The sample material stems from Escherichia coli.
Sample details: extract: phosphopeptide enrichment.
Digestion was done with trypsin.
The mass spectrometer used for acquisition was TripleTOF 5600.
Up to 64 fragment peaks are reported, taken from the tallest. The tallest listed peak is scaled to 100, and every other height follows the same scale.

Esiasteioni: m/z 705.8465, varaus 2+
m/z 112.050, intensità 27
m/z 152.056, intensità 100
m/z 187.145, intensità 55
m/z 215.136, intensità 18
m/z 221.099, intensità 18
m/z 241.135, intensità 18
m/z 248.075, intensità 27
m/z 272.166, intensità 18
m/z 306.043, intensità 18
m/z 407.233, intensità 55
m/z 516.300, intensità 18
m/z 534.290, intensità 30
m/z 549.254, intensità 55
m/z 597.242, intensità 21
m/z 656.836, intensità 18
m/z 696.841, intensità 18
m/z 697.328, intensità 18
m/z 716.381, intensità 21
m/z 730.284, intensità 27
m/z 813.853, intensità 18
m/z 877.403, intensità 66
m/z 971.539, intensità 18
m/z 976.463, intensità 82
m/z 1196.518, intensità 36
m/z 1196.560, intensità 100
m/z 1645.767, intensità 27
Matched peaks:
* 187.15 = a2+
* 215.14 = b2+
* 534.29 = b5+
* 549.25 = y5+
* 696.84 = p-H2O++
* 697.33 = p-NH3++
* 877.40 = y8+
* 976.46 = y9+
* 1196.56 = y11+
Hits: {"TLGYVAQEGESEK": 0.90}
Chemical formula: C60H95N15O24
Calculated monoisotopic mass: 1409.6674 Da
Explained intensity: 48%
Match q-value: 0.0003
Taxon: Escherichia coli
Precursor neutral mass: 1409.678 Da
Residues whose order the peaks leave open: T1-L2, G3-Y4, A6-E8, G9-K13